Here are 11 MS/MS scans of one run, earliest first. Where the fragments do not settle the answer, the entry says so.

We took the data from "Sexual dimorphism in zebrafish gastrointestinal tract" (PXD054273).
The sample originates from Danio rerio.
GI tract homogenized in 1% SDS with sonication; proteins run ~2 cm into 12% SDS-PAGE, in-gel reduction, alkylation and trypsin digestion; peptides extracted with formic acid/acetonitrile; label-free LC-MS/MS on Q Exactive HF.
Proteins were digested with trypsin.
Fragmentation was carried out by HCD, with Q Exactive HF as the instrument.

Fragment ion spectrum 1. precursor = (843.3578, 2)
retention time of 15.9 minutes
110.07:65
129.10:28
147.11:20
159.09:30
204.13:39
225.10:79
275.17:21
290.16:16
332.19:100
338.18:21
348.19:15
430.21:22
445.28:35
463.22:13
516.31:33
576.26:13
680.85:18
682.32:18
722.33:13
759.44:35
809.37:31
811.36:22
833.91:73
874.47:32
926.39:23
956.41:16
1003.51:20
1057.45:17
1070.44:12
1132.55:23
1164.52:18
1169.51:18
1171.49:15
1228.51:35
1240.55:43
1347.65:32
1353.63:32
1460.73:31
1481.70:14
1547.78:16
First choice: [+27.9949]-VSGWGNTM[+15.9949]SSTADSNK (60%); alternatively VS[+27.9949]GWGNTM[+15.9949]SSTADSNK (20%); alternatively anything else (20%)
The doubt is over which residue is modified.
Fragment assignments under the best match: 129.10 y1-H2O+, 147.11 y1+, 159.09 Imm-W, 348.19 y3+, 463.22 y4+, 722.33 y7+, 809.37 y8+, 811.36 prec-CH4SO++, 956.41 y9+, 1057.45 y10+, 1164.52 y12-CH4SO+, 1171.49 y11+, 1228.51 y12+

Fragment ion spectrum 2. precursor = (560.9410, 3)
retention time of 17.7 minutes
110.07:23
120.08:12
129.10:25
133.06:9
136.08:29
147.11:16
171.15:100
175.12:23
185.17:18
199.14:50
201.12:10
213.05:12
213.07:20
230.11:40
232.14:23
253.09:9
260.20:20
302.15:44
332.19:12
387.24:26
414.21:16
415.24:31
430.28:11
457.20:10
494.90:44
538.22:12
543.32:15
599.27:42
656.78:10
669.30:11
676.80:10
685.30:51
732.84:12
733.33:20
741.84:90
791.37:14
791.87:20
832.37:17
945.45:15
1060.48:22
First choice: VVLGDHDIYNH[+57.0215]EGR (50%); alternatively VVLGDHDIYNHE[+57.0215]GR (20%); alternatively anything else (30%)
The doubt is over which residue is modified.
Fragment assignments under the best match: 110.07 Imm-H, 136.08 Imm-Y, 171.15 a2+, 175.12 y1+, 199.14 b2+, 232.14 y2+, 253.09 internal DH, 457.20 y11+++, 494.90 y12+++, 599.27 y9++, 656.78 y10++, 669.30 y5+, 676.80 y11-NH3++, 685.30 y11++, 732.84 y12-H2O++, 733.33 y12-NH3++, 741.84 y12++, 791.37 y13++, 791.87 y13++ M+1, 832.37 y6+, 945.45 y7+, 1060.48 y8+

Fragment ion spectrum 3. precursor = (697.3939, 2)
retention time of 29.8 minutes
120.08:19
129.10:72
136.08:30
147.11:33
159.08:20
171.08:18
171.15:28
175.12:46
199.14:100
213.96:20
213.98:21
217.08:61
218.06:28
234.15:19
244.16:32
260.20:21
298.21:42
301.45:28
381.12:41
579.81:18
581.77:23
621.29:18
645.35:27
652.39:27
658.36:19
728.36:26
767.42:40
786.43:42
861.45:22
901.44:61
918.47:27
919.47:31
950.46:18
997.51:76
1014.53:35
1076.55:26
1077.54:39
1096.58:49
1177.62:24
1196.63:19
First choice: VVVVTEN[+0.9840]NIIHR (95%)
Fragment assignments: 171.15 a2+, 175.12 y1+, 199.14 b2+, 298.21 b3+, 652.39 y5+, 767.42 y6+, 997.51 y8+, 1096.58 y9+

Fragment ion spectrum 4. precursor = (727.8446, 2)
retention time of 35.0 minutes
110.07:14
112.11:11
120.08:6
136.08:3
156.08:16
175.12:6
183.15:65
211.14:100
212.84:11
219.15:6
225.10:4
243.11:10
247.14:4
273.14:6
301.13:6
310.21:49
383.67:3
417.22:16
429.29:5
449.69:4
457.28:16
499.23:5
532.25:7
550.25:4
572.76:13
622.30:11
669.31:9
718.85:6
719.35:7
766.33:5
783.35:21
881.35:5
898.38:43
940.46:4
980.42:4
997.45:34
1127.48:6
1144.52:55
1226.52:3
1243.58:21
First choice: HYDVHNLYGLSH (80%); alternatively anything else (20%)
Fragment assignments: 110.07 Imm-H, 136.08 Imm-Y, 156.08 y1+, 225.10 y2-H2O+, 243.11 y2+, 273.14 a2+, 301.13 b2+, 383.67 b6++, 550.25 b9++, 718.85 prec-H2O++, 719.35 prec-H2O++ M+1, 766.33 b6+, 940.46 y8+

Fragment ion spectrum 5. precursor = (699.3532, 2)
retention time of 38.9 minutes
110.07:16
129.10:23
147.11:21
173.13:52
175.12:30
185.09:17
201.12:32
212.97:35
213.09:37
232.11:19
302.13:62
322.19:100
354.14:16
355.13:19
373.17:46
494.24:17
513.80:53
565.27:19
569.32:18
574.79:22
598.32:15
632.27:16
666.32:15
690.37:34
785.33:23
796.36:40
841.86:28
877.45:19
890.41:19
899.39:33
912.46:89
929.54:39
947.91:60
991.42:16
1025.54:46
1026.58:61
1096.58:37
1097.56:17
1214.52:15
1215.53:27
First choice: SDVAIDDISLH[+57.0215]R (70%); alternatively anything else (30%)
Fragment assignments: 110.07 Imm-H, 175.12 y1+, 302.13 b3+, 373.17 b4+, 569.32 y4+, 598.32 y10++, 912.46 y7+, 1025.54 y8+, 1096.58 y9+

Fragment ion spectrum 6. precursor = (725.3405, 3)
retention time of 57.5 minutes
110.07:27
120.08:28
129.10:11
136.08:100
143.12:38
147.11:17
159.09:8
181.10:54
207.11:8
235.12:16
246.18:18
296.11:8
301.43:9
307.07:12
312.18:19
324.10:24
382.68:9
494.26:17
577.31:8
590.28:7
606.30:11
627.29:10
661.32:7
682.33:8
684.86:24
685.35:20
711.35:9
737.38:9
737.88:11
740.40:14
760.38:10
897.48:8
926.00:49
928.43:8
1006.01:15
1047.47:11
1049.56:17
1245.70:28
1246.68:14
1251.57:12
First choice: [+57.0215]-LPTEYVYGFGETEHPSYK (25%); alternatively LPTE[+57.0215]YVYGFGETEHPSYK (10%); alternatively anything else (65%)
The doubt is over which residue is modified.
Fragment assignments under the best match: 110.07 Imm-H, 120.08 Imm-F, 129.10 y1-H2O+, 136.08 Imm-Y, 143.12 a1+, 147.11 y1+, 494.26 y4+, 661.32 b5+, 760.38 b6+, 1047.47 y9+, 1251.57 y11+

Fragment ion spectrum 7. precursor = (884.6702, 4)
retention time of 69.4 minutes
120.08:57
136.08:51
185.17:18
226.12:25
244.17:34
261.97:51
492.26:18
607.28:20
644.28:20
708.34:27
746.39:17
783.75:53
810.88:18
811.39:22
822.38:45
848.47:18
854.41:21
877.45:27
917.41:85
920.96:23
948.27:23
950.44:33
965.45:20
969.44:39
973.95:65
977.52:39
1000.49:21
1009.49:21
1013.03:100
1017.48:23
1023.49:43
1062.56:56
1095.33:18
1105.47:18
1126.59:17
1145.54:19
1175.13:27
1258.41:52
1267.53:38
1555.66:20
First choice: unassigned

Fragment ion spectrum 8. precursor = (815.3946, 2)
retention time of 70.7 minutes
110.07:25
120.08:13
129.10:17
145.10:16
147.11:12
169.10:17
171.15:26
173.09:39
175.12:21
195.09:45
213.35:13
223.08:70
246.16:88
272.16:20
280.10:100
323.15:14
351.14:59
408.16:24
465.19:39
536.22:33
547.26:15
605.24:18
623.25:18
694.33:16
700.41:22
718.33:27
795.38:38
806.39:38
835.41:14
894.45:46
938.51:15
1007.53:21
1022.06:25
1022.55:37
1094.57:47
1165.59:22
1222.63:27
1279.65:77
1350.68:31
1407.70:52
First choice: [+27.9949]-GHGAGGASIVTFWDAR (90%)
Fragment assignments: 110.07 Imm-H, 120.08 Imm-F, 175.12 y1+, 195.09 a2+, 223.08 b2+, 246.16 y2+, 272.16 internal ASI, 280.10 b3+, 323.15 a4+, 351.14 b4+, 408.16 b5+, 465.19 b6+, 536.22 b7+, 547.26 y4+, 605.24 b8-H2O+, 623.25 b8+, 694.33 y5+, 718.33 b9-H2O+, 795.38 y6+, 806.39 prec-H2O++, 835.41 b10+, 894.45 y7+, 1007.53 y8+, 1094.57 y9+, 1165.59 y10+, 1222.63 y11+, 1279.65 y12+, 1350.68 y13+, 1407.70 y14+

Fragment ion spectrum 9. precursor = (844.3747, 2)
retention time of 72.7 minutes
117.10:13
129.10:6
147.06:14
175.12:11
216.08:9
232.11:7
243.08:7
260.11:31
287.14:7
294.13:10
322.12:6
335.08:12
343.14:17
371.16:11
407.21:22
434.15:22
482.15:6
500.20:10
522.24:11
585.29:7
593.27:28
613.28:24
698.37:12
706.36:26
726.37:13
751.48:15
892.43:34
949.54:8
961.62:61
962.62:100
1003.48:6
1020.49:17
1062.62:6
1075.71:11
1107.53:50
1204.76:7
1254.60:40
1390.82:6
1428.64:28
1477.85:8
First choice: unknown

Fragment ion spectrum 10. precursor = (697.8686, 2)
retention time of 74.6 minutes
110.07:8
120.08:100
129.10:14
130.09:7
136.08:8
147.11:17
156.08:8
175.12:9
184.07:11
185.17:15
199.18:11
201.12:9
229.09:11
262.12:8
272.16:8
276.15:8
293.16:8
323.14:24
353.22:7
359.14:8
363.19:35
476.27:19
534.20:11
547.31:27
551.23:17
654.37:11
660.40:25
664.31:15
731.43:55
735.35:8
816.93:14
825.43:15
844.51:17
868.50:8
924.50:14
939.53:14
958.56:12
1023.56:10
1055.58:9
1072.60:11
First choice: [+27.9949]-FFNNLALALSEK (80%); alternatively anything else (20%)
Fragment assignments: 120.08 Imm-F, 129.10 y1-H2O+, 130.09 y1-NH3+, 147.11 y1+, 201.12 internal LS, 229.09 internal NN, 262.12 internal FN, 272.16 internal ALS, 276.15 y2+, 323.14 b2+, 363.19 y3+, 476.27 y4+, 534.20 b4-NH3+, 547.31 y5+, 551.23 b4+, 660.40 y6+, 664.31 b5+, 731.43 y7+, 735.35 b6+, 844.51 y8+, 958.56 y9+, 1055.58 y10-NH3+, 1072.60 y10+

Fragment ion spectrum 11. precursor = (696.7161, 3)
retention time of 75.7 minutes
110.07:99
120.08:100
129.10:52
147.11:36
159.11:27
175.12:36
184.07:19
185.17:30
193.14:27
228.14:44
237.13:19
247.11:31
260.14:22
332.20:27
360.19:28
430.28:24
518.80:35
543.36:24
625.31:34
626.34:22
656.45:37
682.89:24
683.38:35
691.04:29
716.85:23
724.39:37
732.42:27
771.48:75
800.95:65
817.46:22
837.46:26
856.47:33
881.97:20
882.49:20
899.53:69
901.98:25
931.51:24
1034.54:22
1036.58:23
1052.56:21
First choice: [+27.9949]-AFLQHVISQHQDLLAAIR (80%); alternatively anything else (20%)
Fragment assignments: 110.07 Imm-H, 120.08 Imm-F, 175.12 y1+, 237.13 internal HV, 247.11 b2+, 332.20 a3+, 360.19 b3+, 430.28 y4+, 518.80 y9++, 543.36 y5+, 625.31 b5+, 626.34 y11++, 656.45 y6+, 682.89 y12++, 683.38 y12++ M+1, 691.04 prec-NH3+++, 716.85 b12++, 724.39 b6+, 732.42 y13++, 771.48 y7+, 800.95 y14++, 837.46 b7+, 856.47 y15-NH3++, 899.53 y8+, 1034.54 b9-H2O+, 1036.58 y9+, 1052.56 b9+